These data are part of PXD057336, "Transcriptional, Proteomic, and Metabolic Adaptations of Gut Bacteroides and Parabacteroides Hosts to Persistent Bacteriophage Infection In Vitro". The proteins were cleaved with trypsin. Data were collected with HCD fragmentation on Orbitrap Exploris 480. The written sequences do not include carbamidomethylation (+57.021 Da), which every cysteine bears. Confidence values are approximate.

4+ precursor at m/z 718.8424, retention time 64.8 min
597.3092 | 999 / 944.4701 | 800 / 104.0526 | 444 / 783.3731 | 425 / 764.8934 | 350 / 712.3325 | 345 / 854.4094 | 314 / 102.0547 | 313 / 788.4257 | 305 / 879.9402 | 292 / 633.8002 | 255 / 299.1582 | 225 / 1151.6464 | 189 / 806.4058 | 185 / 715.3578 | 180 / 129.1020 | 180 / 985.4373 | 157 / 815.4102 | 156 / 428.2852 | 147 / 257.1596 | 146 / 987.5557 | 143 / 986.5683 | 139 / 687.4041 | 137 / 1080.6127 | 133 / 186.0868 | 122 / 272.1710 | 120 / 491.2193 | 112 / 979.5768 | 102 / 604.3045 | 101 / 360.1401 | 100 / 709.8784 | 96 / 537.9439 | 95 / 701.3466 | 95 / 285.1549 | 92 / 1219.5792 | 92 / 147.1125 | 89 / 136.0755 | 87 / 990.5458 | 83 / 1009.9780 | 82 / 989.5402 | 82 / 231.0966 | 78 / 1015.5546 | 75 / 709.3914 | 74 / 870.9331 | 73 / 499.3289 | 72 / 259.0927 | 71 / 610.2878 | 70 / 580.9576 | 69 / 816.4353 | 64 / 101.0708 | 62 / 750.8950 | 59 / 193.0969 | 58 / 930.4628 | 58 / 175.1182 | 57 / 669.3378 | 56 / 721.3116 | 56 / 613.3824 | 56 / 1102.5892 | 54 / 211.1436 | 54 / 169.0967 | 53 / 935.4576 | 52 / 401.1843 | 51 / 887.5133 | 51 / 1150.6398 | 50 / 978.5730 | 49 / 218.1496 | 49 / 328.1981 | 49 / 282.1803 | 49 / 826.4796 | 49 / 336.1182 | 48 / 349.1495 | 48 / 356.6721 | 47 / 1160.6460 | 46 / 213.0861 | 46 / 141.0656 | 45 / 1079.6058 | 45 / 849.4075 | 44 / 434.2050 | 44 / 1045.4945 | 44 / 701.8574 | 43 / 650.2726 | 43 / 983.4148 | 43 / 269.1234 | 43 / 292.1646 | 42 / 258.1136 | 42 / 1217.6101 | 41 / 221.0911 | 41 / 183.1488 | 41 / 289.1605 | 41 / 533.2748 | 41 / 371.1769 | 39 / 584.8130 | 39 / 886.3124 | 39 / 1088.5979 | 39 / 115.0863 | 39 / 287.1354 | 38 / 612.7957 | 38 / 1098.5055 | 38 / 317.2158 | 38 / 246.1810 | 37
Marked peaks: y1 +R = 175.1182; y2 +P = 272.1710; y5 +PNN = 597.3092; y5++ = 299.1582; y6 +D = 712.3325; y6++ = 356.6721; y7 +A = 783.3731; y8 +A = 854.4094; b2 +YK = 292.1646; b6 = 721.3116; b7 +K = 849.4075; b10 +PCI = 1219.5792; b10++ = 610.2878; b12++ +PL = 715.3578; b13++ +V = 764.8934; b14++ +T = 815.4102; b15++ +E = 879.9402; b17++ +EM = 1009.9780; b18++ +A = 1045.4945; b14-H2O++ = 806.4058; b15-H2O++ = 870.9331; b16-H2O++ = 935.4576; int(IP-CO) = 183.1488; int(IP) = 211.1436; int(DP) = 213.0861; int(TE) = 231.0966; int(EE) = 259.0927; int(TEE) = 360.1401; imm(E) = 102.0547; imm(M) = 104.0526; imm(Y) = 136.0755
Proposed peptides: {"YKGNEEKPCIPLVTEEMAADPNNPR": "99%"}
Modifications: only the fixed ones
Elemental formula: C122H194N34O42S2
Calculated mass: 2871.3531 Da
Intensity explained: 48%
Cleavages seen: 14 of 24
Source protein: RagB/SusD family nutrient uptake outer membrane protein (DWX27_11320, A0AAQ0LNP2)
Species: Bacteroides intestinalis
Likely interfering peptide: AGGVATYNATLVAVK [z=2] - y1 = 147.1125; b3 = 186.0868; y2 = 246.1810; b4 = 285.1549; y3 = 317.2158; y10 = 1079.6058; y11 = 1150.6398